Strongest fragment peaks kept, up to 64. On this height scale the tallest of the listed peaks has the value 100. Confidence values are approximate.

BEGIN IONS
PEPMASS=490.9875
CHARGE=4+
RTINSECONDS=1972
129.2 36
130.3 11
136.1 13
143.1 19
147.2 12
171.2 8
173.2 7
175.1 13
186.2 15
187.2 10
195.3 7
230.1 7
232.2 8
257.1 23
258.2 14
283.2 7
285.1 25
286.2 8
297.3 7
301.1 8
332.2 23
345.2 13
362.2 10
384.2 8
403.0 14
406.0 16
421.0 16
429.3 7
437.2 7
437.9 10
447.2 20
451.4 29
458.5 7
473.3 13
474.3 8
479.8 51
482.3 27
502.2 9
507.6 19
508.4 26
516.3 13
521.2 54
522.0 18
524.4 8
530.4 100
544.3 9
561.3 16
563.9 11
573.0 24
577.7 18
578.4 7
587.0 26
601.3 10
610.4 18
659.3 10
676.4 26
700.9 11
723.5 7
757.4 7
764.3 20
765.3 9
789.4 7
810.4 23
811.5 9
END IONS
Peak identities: {"129.2": "y1-18", "136.1": "Imm-Y", "143.1": "b2^2+", "147.2": "y1", "257.1": "a2 or y2-18", "285.1": "b2", "301.1": "b5^2+", "332.2": "y3", "447.2": "y4", "479.8": "b8^2+", "502.2": "b4 or y9^2+", "521.2": "b9-18^2+", "530.4": "b9^2+", "561.3": "y5", "577.7": "b10-18^2+", "587.0": "b10^2+", "601.3": "b5", "659.3": "y6-17", "676.4": "y6", "700.9": "b12^2+", "764.3": "b6", "765.3": "b6 iso1", "789.4": "y7", "810.4": "y14^2+"}
Candidate: HFGC[+57.0215]VYHGTLLDNDGKK (confidence 99%)
PTMs: carbamidomethylation on C4 | Molecular formula: C86H129N25O26S | Monoisotopic mass: 1959.9261 Da | Bond coverage: 12 of 16 | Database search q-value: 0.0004 | Species: Homo sapiens | Precursor neutral mass: 1959.921 Da

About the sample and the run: Origin (species): Homo sapiens. Recorded for this sample: run type: fraction series; strain: HCCLM3; material: cultured cells; health: hepatocellular carcinoma; medium: DMEM with 10% fetal bovine serum; extract: whole-cell lysate tryptic peptides, high-pH reversed-phase fractionated; fraction: 5. Protease: trypsin. MS instrument: Q Exactive HF | fragmentation: HCD. Fragments were measured at unit resolution, so match them within 0.5 m/z.